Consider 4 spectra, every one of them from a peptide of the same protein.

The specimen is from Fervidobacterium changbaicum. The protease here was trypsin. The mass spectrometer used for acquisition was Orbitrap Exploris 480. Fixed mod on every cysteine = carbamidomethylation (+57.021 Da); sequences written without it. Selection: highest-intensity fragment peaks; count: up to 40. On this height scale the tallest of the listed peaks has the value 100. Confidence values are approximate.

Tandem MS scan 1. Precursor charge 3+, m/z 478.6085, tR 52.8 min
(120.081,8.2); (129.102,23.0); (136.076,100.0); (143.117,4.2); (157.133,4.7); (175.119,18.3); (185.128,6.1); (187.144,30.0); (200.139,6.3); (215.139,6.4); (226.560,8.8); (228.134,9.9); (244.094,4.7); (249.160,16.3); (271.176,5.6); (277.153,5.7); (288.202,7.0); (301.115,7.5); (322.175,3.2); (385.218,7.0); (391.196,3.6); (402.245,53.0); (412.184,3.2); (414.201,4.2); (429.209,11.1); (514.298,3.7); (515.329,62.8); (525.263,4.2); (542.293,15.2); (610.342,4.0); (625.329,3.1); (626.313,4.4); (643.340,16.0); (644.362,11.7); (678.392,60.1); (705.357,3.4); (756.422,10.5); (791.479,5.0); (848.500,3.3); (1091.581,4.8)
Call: TLKNEGLYINIR (99%)
Matched peaks:
* 175.119 = y1
* 288.202 = y2
* 402.245 = y3
* 515.329 = y4
* 678.392 = y5
* 791.479 = y6
* 848.500 = y7
* 1091.581 = y9
* 610.342 = y10²⁺
* 215.139 = b2
* 643.340 = b6
* 322.175 = b6²⁺
* 756.422 = b7
* 271.176 = y2-NH3
* 385.218 = y3-NH3
* 625.329 = b6-H2O
* 626.313 = b6-NH3
* 187.144 = a2
* 200.139 = internal IN-CO
* 228.134 = internal IN
* 244.094 = internal NE
* 249.160 = internal LY-CO
* 277.153 = internal LY
* 301.115 = internal NEG
* 391.196 = internal YIN
* 414.201 = internal NEGL
* 429.209 = internal KNEG
* 136.076 = imm Y

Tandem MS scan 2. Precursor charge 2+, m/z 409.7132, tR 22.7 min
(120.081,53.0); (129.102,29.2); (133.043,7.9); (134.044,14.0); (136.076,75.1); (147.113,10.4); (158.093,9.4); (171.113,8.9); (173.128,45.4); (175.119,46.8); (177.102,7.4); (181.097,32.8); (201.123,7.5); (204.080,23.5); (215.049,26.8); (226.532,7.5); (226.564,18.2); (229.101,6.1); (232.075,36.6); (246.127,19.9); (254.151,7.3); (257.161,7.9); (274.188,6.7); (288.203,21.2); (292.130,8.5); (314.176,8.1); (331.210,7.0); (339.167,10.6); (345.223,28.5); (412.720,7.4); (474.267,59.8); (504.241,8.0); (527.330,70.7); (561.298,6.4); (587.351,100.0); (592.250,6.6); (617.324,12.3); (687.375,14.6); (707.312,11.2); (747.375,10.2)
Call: ACLEAVR (99%)
Matched peaks:
* 175.119 = y1
* 274.188 = y2
* 345.223 = y3
* 474.267 = y4
* 587.351 = y5
* 747.375 = y6
* 232.075 = b2
* 158.093 = y1-NH3
* 257.161 = y2-NH3
* 204.080 = a2
* 133.043 = imm C(cam)

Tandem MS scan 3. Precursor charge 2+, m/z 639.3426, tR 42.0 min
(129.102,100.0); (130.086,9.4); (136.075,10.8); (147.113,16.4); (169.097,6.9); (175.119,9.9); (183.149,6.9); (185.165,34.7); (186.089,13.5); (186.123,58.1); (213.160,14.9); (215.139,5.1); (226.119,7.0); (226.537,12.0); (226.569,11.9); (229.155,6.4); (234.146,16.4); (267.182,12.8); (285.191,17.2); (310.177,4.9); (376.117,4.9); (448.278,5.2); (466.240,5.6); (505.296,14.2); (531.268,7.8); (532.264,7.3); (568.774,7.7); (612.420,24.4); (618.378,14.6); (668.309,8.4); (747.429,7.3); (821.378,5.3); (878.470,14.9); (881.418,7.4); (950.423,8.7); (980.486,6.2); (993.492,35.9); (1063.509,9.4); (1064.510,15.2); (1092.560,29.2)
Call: GKVDMEIGTLSK (99%)
Matched peaks:
* 147.113 = y1
* 234.146 = y2
* 448.278 = y4
* 505.296 = y5
* 618.378 = y6
* 747.429 = y7
* 878.470 = y8
* 993.492 = y9
* 1092.560 = y10
* 186.123 = b2
* 285.191 = b3
* 531.268 = b5
* 466.240 = b9²⁺
* 129.102 = y1-H2O
* 130.086 = y1-NH3
* 169.097 = b2-NH3
* 267.182 = b3-H2O
* 215.139 = internal TL
* 376.117 = internal DME

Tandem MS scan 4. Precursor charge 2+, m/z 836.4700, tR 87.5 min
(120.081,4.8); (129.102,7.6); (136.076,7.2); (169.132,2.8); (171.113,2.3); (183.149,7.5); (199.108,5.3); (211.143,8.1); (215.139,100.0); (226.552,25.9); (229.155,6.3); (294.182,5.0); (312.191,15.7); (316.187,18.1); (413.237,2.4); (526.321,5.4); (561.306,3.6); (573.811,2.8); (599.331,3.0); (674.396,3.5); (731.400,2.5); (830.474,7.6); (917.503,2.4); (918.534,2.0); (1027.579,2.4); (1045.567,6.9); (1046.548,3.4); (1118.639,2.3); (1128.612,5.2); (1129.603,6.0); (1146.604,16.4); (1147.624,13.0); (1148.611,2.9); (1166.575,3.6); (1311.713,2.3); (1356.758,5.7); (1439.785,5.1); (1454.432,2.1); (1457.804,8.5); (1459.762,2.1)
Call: KLGFDLGVSQTPITPV (99%)
Matched peaks:
* 215.139 = y2
* 316.187 = y3
* 526.321 = y5
* 561.306 = b5
* 674.396 = b6
* 731.400 = b7
* 830.474 = b8
* 917.503 = b9
* 1045.567 = b10
* 1146.604 = b11
* 573.811 = b11²⁺
* 1356.758 = b13
* 1457.804 = b14
* 1128.612 = b11-H2O
* 1129.603 = b11-NH3
* 1439.785 = b14-H2O
* 171.113 = internal LG
* 183.149 = internal PI-CO
* 199.108 = internal TP
* 211.143 = internal PI
* 294.182 = internal TPI-H2O
* 312.191 = internal TPI
* 413.237 = internal TPIT
* 120.081 = imm F

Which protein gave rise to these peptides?
8-amino-7-ketopelargonate synthase (CBS1_05690, A0ABX5QS44).

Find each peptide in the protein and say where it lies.
TLKNEGLYINIR (13-24), GKVDMEIGTLSK (232-243), ACLEAVR (282-288), KLGFDLGVSQTPITPV (313-328).

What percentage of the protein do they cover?
47/395 residues (12%).